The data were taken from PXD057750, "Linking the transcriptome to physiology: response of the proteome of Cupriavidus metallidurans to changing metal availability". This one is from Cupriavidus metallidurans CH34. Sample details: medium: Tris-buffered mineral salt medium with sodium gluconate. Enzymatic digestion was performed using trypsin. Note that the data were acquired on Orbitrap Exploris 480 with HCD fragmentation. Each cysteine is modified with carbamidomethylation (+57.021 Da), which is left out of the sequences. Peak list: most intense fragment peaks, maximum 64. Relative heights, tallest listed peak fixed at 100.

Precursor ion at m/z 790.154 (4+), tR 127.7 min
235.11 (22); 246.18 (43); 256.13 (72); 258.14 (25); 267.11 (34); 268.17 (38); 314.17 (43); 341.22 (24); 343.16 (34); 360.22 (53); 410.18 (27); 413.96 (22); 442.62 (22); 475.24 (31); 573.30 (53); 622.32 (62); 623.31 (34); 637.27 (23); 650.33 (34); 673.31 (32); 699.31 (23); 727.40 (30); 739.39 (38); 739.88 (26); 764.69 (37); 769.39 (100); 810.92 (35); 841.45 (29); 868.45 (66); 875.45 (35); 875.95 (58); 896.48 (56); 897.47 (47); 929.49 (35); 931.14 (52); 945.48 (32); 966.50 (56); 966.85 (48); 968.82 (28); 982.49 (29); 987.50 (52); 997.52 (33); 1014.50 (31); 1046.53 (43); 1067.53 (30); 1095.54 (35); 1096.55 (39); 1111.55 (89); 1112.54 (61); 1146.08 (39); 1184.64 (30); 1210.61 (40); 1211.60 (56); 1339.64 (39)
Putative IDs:
1. TPGITVRPIIM(+15.99)LDEEHEVNEVFFDNVK (prob. 90%)
Calculated monoisotopic mass: 3156.5802 Da
Cleavages seen: 12 of 26
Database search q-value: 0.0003
From protein: Acyl-CoA dehydrogenase (Rmet_0944, Q1LPU6)
Stretches of unproven order: T1-G3, I4-E15, V26-K27
What each peak is:
235.11 (22) = ?; 246.18 (43) = y2; 256.13 (72) = b3; 258.14 (25) = ?; 267.11 (34) = ?; 268.17 (38) = internal-PGI; 314.17 (43) = ?; 341.22 (24) = ?; 343.16 (34) = internal-EVN; 360.22 (53) = y3; 410.18 (27) = ?; 413.96 (22) = ?; 442.62 (22) = ?; 475.24 (31) = y4; 573.30 (53) = ?; 622.32 (62) = y5; 623.31 (34) = ?; 637.27 (23) = ?; 650.33 (34) = ?; 673.31 (32) = ?; 699.31 (23) = ?; 727.40 (30) = ?; 739.39 (38) = ?; 739.88 (26) = ?; 764.69 (37) = ?; 769.39 (100) = y6; 810.92 (35) = ?; 841.45 (29) = b15(2+); 868.45 (66) = y7; 875.45 (35) = ?; 875.95 (58) = ?; 896.48 (56) = ?; 897.47 (47) = ?; 929.49 (35) = ?; 931.14 (52) = ?; 945.48 (32) = ?; 966.50 (56) = ?; 966.85 (48) = ?; 968.82 (28) = ?; 982.49 (29) = ?; 987.50 (52) = ?; 997.52 (33) = y8; 1014.50 (31) = ?; 1046.53 (43) = ?; 1067.53 (30) = ?; 1095.54 (35) = ?; 1096.55 (39) = ?; 1111.55 (89) = y9; 1112.54 (61) = ?; 1146.08 (39) = ?; 1184.64 (30) = ?; 1210.61 (40) = y10; 1211.60 (56) = ?; 1339.64 (39) = y11